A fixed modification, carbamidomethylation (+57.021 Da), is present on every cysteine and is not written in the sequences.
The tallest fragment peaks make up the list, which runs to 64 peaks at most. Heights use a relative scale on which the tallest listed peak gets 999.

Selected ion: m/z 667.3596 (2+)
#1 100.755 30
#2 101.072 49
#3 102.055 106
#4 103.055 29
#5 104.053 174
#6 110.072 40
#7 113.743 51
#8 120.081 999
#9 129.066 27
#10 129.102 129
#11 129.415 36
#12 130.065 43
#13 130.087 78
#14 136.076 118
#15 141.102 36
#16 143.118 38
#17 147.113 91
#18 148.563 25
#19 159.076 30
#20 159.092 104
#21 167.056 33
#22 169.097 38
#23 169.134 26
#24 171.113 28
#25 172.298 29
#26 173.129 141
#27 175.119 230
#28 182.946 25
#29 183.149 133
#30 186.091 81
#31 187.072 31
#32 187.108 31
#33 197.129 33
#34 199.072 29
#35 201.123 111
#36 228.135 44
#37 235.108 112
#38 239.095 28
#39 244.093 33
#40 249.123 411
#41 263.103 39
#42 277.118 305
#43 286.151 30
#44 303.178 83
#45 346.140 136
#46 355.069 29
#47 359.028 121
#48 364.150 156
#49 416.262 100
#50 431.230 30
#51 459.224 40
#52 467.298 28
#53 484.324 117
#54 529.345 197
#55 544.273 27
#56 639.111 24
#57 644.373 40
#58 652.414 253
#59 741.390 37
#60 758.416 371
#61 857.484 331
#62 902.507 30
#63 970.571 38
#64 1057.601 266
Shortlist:
1. FESLVNDLIQR, probability 0.99
Chemical formula: C59H96N16O19
Monoisotopic mass: 1332.7038 Da
Error: +0.7 ppm
Matched intensity: 62%
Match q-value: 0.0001
Measured neutral mass: 1332.705 Da
Order taken from the database: F1-E2
Peaks accounted for:
#1 100.755 30 <?>
#2 101.072 49 <Imm-Q>
#3 102.055 106 <Imm-E>
#4 103.055 29 <?>
#5 104.053 174 <?>
#6 110.072 40 <?>
#7 113.743 51 <?>
#8 120.081 999 <Imm-F>
#9 129.066 27 <?>
#10 129.102 129 <?>
#11 129.415 36 <?>
#12 130.065 43 <?>
#13 130.087 78 <?>
#14 136.076 118 <?>
#15 141.102 36 <?>
#16 143.118 38 <?>
#17 147.113 91 <?>
#18 148.563 25 <?>
#19 159.076 30 <?>
#20 159.092 104 <?>
#21 167.056 33 <?>
#22 169.097 38 <?>
#23 169.134 26 <?>
#24 171.113 28 <?>
#25 172.298 29 <?>
#26 173.129 141 <int. SL-28>
#27 175.119 230 <y1>
#28 182.946 25 <?>
#29 183.149 133 <?>
#30 186.091 81 <?>
#31 187.072 31 <?>
#32 187.108 31 <?>
#33 197.129 33 <?>
#34 199.072 29 <?>
#35 201.123 111 <int. SL>
#36 228.135 44 <?>
#37 235.108 112 <?>
#38 239.095 28 <?>
#39 244.093 33 <?>
#40 249.123 411 <a2>
#41 263.103 39 <?>
#42 277.118 305 <b2>
#43 286.151 30 <y2-17>
#44 303.178 83 <y2>
#45 346.140 136 <b3-18>
#46 355.069 29 <?>
#47 359.028 121 <?>
#48 364.150 156 <b3>
#49 416.262 100 <y3>
#50 431.230 30 <?>
#51 459.224 40 <b4-18>
#52 467.298 28 <?>
#53 484.324 117 <?>
#54 529.345 197 <y4>
#55 544.273 27 <?>
#56 639.111 24 <?>
#57 644.373 40 <y5>
#58 652.414 253 <?>
#59 741.390 37 <y6-17>
#60 758.416 371 <y6>
#61 857.484 331 <y7>
#62 902.507 30 <?>
#63 970.571 38 <y8>
#64 1057.601 266 <y9>

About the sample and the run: Digestion of the proteins employed trypsin. Acquisition was done on Q Exactive.